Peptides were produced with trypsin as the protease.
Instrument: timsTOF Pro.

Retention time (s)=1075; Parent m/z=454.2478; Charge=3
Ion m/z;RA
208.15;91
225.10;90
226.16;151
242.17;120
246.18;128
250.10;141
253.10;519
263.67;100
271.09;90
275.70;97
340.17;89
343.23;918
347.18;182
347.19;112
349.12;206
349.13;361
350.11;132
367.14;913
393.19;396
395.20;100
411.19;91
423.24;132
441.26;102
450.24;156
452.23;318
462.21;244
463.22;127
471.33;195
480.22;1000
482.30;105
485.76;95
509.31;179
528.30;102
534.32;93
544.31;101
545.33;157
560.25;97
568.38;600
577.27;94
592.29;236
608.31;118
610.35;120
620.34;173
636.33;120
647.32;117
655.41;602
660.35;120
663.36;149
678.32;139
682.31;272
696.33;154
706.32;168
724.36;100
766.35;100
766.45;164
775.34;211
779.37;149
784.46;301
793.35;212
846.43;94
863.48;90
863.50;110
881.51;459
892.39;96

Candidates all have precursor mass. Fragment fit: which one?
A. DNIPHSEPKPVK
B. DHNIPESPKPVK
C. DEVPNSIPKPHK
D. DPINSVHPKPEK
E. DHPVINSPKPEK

Answer: B

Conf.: 0.99
Assignments:
y2: 246.18
y3: 343.23
y4: 471.33
y5: 568.38
y6: 655.41
y7: 784.46
y8: 881.51
y8++: 441.26
b2: 253.10
b3: 367.14
b4: 480.22
b5: 577.27
b6: 706.32
b7: 793.35
y7-H2O: 766.45
y8-H2O: 863.50
b3-H2O: 349.13
b3-NH3: 350.11
b4-H2O: 462.21
b5-NH3: 560.25
b7-H2O: 775.34
a2: 225.10
a4: 452.23
a6: 678.32
int(PESP): 411.19